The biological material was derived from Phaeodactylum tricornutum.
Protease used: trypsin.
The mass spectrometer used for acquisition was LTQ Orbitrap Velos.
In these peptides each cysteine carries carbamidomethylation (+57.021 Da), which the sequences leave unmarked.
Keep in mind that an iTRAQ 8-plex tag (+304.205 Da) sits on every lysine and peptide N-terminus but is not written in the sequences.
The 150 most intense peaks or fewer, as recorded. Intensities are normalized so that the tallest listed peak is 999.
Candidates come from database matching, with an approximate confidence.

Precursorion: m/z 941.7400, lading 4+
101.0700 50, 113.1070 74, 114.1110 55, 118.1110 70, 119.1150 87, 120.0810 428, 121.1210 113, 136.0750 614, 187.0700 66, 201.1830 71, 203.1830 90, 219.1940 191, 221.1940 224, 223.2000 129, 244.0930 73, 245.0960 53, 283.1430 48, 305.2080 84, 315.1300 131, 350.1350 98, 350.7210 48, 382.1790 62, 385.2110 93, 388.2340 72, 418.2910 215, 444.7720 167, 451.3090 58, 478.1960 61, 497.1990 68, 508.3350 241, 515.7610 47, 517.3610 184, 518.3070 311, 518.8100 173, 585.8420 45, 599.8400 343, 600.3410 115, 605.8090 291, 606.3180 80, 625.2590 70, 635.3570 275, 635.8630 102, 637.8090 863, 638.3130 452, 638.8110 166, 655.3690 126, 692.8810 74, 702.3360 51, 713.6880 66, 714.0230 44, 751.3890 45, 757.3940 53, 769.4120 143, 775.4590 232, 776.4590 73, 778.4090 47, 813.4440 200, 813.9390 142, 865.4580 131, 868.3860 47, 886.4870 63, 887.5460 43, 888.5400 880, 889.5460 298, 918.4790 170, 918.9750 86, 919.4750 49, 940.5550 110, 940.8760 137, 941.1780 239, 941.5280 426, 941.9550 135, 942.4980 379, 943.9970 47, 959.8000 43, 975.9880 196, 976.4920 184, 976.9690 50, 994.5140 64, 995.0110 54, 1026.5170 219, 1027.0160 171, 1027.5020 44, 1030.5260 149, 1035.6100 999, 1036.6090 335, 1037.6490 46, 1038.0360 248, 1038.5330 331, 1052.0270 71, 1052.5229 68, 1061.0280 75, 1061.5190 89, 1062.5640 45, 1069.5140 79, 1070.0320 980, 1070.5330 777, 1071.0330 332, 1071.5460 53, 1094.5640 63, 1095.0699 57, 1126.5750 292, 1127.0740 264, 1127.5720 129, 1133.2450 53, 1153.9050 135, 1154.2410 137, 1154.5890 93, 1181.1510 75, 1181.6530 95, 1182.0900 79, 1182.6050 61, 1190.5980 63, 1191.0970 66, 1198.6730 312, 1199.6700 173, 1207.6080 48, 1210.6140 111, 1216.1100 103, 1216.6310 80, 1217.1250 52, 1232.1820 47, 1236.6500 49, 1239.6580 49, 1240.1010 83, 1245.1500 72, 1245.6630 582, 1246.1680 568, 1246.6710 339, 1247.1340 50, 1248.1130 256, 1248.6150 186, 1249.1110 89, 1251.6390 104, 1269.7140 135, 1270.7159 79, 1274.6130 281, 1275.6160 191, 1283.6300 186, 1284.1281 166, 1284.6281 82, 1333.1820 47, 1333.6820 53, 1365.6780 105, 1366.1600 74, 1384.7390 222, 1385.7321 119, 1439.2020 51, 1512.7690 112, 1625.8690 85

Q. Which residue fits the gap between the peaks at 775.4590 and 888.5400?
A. The distance between the peaks is 113.0810, which fits the residue mass of leucine or isoleucine (L/I), 113.0841.

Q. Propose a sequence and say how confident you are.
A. LVGSGGIFYADQLSTDKEPM(+15.99)GGFNM(+15.99)GK (firm)

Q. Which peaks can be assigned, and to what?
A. 101.0700: immonium Q, 113.1070: reporter, 114.1110: reporter, 118.1110: reporter, 119.1150: reporter, 121.1210: reporter, 136.0750: immonium Y, 187.0700: int. AD, 244.0930: int. DQ, 245.0960: int. PM(+15.99), 315.1300: int. ADQ, 350.1350: int. YAD, 385.2110: y4++, 418.2910: b1, 451.3090: y1, 497.1990: int. FYAD, 508.3350: y2, 515.7610: y7++, 517.3610: b2, 605.8090: y9-CH4SO++, 637.8090: y9++, 638.3130: y9++ M+1, 638.8110: y9++ M+2, 655.3690: y3, 702.3360: y10++, 713.6880: y14+++, 714.0230: y14+++ M+1, 751.3890: y15+++, 769.4120: y4, 775.4590: b6, 776.4590: b6 M+1, 888.5400: b7, 889.5460: b7 M+1, 918.4790: y11++, 918.9750: y11++ M+1, 919.4750: y11++ M+2, 943.9970: y12-CH4SO++, 975.9880: y12++, 976.4920: y12++ M+1, 994.5140: y13-CH4SO++, 995.0110: y13-CH4SO++ M+1, 1026.5170: y13++, 1027.0160: y13++ M+1, 1030.5260: y7, 1035.6100: b8, 1036.6090: b8 M+1, 1038.0360: y14-CH4SO++, 1038.5330: y14-CH4SO++ M+1, 1061.0280: y14-H2O++, 1070.0320: y14++, 1070.5330: y14++ M+1, 1071.0330: y14++ M+2, 1126.5750: y15++, 1127.0740: y15++ M+1, 1127.5720: y15++ M+2, 1181.1510: b17++, 1181.6530: b17++ M+1, 1182.0900: y16-NH3++, 1190.5980: y16++, 1191.0970: y16++ M+1, 1198.6730: b9, 1199.6700: b9 M+1, 1210.6140: y9-CH4SO, 1216.1100: y17-CH4SO++, 1236.6500: b18-H2O++, 1245.6630: b18++, 1246.1680: b18++ M+1, 1246.6710: b18++ M+2, 1248.1130: y17++, 1248.6150: y17++ M+1, 1249.1110: y17++ M+2, 1251.6390: y18-CH4SO++, 1269.7140: b10, 1270.7159: b10 M+1, 1274.6130: y9, 1275.6160: y9 M+1, 1283.6300: y18++, 1284.1281: y18++ M+1, 1284.6281: y18++ M+2, 1384.7390: b11, 1385.7321: b11 M+1, 1512.7690: b12, 1625.8690: b13

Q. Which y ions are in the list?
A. y1, y2, y3, y4, y7, y9, y10, y11, y12, y13, y14, y15, y16, y17 and y18.